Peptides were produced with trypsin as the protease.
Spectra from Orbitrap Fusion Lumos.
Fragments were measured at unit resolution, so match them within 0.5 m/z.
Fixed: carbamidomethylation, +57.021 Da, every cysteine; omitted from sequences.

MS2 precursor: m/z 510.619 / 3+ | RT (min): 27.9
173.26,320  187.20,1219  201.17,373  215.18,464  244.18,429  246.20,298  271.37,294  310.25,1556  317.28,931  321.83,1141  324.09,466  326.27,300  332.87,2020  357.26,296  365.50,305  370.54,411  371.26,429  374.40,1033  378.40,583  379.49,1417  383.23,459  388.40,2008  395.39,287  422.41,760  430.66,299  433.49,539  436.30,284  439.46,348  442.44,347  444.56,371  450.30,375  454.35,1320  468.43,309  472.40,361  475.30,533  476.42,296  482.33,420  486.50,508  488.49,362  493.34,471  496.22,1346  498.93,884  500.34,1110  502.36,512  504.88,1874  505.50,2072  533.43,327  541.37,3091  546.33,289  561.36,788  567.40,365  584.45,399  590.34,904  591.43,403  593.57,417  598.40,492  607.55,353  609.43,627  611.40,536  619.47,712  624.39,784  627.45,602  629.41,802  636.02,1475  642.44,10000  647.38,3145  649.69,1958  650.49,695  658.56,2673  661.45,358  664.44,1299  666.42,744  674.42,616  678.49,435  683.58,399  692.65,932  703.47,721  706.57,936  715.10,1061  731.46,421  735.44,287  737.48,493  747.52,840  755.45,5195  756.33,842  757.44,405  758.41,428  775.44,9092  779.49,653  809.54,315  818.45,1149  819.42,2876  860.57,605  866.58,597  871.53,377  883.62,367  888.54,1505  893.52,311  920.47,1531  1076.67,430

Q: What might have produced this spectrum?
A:
1. TIREFQITSHGLK: secure

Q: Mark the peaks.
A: a2 at 187.20, b2 at 215.18, y3 at 317.28, y6++ at 321.83, b3 at 371.26, y7++ at 378.40, b6-H2O++ at 379.49, b6++ at 388.40, y8++ at 442.44, y4 at 454.35, b4-H2O at 482.33, b4 at 500.34, p-H2O+++ at 504.88, y5 at 541.37, b5-H2O at 629.41, b11++ at 636.02, y6 at 642.44, b5 at 647.38, y11++ at 658.56, b12++ at 692.65, y12++ at 715.10, y7 at 755.45, y7 isotope at 756.33, b6 at 775.44, y8 at 883.62, b7 at 888.54, b9 at 1076.67

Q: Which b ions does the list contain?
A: b2, b3, b4, b5, b6, b7, b9, b11 and b12.

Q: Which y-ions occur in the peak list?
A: y3, y4, y5, y6, y7, y8, y11 and y12.